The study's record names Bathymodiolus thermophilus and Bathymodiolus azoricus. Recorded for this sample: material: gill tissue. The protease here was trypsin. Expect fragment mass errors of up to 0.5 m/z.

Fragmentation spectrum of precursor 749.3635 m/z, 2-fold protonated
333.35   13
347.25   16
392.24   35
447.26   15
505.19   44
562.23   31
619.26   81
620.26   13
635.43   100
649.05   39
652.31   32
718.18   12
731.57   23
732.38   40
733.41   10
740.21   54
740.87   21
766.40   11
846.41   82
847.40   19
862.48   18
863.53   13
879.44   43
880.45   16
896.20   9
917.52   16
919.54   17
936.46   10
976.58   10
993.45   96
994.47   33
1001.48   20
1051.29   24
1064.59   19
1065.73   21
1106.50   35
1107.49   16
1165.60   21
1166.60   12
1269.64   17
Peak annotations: y4 = 447.26 | y5 +D = 562.23 | y6 +G = 619.26 | y7 +L = 732.38 | y8 +N = 846.41 | y9 +F = 993.45 | y10 +L = 1106.50 | y11 +Y = 1269.64 | y11^2 = 635.43 | b3 +DIY = 392.24 | b4 +L = 505.19 | b5 +F = 652.31 | b6 +N = 766.40 | b7 +L = 879.44 | b8 +G = 936.46 | b7-NH3 = 862.48 | prec-H2O^2 = 740.21 | y6+i = 620.26 | y7+i = 733.41 | y8+i = 847.40 | b7+i = 880.45 | y9+i = 994.47 | y10+i = 1107.49
ID: DIYLFNLGDGQDK, probability 99%
Modified residues: none | Chemical formula: C67H100N16O23 | Monoisotopic mass: 1496.7147 Da | Explained intensity: 74% | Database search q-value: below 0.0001 | Neutral mass: 1496.712 Da